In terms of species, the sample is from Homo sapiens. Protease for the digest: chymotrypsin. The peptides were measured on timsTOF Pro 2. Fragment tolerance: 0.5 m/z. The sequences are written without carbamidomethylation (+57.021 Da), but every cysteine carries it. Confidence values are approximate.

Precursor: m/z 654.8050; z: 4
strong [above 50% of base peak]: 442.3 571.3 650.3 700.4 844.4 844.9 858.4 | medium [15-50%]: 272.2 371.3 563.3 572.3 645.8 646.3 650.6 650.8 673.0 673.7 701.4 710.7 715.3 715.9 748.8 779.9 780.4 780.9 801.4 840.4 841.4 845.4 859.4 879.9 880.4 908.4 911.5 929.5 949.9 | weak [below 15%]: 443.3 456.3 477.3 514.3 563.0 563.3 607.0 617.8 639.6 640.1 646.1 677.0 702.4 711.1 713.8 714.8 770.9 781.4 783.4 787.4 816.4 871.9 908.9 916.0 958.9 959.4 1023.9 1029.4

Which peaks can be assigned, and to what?
272.2: y2 | 371.3: y3 | 442.3: y4 | 571.3: y5 | 700.4: y6 | 801.4: y7 | 858.4: y8 | 929.5: y9 | 715.3: b15^2 | 779.9: b16^2 | 844.4: b17^2 | 879.9: b18^2 | 908.4: b19^2 | 958.9: b20^2 | 1023.9: b21^2 | 783.4: y7-18 | 840.4: y8-18 | 911.5: y9-18 | 949.9: b20-18^2 | 650.3: parent-18^4 | 443.3: y4+i | 572.3: y5+i | 701.4: y6+i

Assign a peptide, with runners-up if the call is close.
SSSPVKKANDGEGGDEEAGTEEAVPR
Conf.: confident

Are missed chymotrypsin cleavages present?
Count: 0.

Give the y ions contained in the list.
y2, y3, y4, y5, y6, y7, y8 and y9.

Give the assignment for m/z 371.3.
The annotation at m/z 371.3 is y3, which stands for the last 3 residues (VPR), charge 1+.